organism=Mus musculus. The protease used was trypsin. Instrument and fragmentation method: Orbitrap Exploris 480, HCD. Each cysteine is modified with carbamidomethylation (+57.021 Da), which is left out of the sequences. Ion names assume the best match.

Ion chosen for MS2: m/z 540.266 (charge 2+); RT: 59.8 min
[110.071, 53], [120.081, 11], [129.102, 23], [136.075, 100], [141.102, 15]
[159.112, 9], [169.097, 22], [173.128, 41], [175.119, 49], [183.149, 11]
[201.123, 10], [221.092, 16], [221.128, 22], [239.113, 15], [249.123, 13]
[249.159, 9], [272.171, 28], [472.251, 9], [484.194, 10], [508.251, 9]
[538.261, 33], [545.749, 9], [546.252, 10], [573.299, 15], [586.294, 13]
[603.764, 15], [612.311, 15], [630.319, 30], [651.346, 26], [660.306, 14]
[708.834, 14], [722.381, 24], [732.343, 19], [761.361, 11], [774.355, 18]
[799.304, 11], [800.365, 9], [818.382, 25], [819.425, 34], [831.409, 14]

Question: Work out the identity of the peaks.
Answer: 110.07 immonium H; 120.08 immonium F; 175.12 y1; 221.13 a2; 249.12 b2; 508.25 y4; 732.34 y6; 831.41 y7

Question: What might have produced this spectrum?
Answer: {"TFVSHFEGR": "secure"}

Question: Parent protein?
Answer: N-acetylglucosamine-1-phosphodiester alpha-N-acetylglucosaminidase (Nagpa, Q8BJ48), residues 81 to 89.